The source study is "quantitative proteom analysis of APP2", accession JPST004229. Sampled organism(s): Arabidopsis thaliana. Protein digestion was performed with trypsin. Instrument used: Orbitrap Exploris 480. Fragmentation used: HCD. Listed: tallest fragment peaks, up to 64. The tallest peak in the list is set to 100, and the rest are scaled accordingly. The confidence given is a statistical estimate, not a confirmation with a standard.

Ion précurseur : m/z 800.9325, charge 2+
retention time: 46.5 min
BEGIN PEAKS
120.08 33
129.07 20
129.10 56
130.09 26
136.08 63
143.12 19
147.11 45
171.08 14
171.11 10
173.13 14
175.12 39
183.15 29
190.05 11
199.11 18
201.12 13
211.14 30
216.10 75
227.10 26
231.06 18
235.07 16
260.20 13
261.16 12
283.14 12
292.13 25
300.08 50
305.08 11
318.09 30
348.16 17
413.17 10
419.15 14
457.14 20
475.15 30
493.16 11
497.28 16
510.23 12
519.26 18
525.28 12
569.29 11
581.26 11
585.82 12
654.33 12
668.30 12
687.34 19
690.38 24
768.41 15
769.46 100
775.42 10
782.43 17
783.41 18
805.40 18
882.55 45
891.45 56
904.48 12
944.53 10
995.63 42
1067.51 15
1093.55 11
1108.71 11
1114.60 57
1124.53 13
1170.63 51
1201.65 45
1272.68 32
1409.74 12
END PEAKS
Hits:
#1 EESM[+15.9949]IILPGQAVGLK [90%]
Modifications: oxidation on M4 | Molecular formula: C70H121N17O23S | Share of listed intensity explained: 27% | Measured neutral mass: 1599.850 Da | Residues whose order the peaks leave open: E1-M4, P8-G13
Annotation: 147.11 (y1) | 260.20 (y2) | 769.46 (y8) | 882.55 (y9) | 995.63 (y10) | 1108.71 (y11) | 493.16 (b4) | 129.10 (y1-H2O) | 130.09 (y1-NH3) | 475.15 (b4-H2O) | 768.41 (b7-CH4SO) | 283.14 (internal PGQ) | 348.16 (internal SM[+15.9949]I)
Probable second peptide in the scan: TNYGAIPTSSHASPLVDVESLSR, charge 3, m/z 801.07; its peaks: 175.12 (y1) | 216.10 (b2) | 690.38 (y6) | 805.40 (y7) | 1272.68 (y12) | 1409.74 (y13)